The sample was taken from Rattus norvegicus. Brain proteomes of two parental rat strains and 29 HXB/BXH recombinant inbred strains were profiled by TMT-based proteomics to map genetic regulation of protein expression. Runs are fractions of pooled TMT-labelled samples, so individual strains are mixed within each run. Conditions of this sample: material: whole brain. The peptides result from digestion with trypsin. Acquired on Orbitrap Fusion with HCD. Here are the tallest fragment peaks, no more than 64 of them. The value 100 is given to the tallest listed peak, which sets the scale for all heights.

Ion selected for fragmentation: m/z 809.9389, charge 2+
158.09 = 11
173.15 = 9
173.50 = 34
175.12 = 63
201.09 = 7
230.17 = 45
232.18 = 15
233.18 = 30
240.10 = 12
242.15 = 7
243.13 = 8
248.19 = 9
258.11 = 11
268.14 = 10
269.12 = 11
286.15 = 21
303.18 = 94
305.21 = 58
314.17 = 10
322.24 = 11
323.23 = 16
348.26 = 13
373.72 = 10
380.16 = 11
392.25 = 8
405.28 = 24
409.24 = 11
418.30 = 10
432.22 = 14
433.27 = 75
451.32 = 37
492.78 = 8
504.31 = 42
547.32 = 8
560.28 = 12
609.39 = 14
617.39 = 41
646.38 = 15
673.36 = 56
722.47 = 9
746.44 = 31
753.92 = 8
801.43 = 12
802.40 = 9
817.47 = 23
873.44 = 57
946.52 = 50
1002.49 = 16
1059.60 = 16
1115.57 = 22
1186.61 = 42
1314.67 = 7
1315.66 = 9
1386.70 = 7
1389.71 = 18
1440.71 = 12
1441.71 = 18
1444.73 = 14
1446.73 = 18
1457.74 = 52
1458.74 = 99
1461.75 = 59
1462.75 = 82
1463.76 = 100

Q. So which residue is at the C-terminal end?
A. That is arginine (R).

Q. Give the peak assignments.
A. 158.09 y1-NH3; 175.12 y1; 201.09 int EA; 240.10 int QE-H2O; 242.15 int LQ; 243.13 int LE; 258.11 int QE; 286.15 y2-NH3; 303.18 y2; 305.21 cleaved tag; 314.17 int ALE; 405.28 a1; 432.22 y3; 433.27 b1; 504.31 b2; 560.28 y4; 617.39 b3; 673.36 y5; 746.44 b4; 801.43 precursor-NH3^2; 802.40 y6; 817.47 b5; 873.44 y7; 946.52 b6; 1002.49 y8; 1059.60 b7; 1115.57 y9; 1186.61 y10

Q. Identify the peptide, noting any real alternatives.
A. (+304.21)-QALEAELQEQR, 0.99

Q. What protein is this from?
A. Golgin subfamily A member 4 (Golga4, Q5U4E6), residues 765 to 775.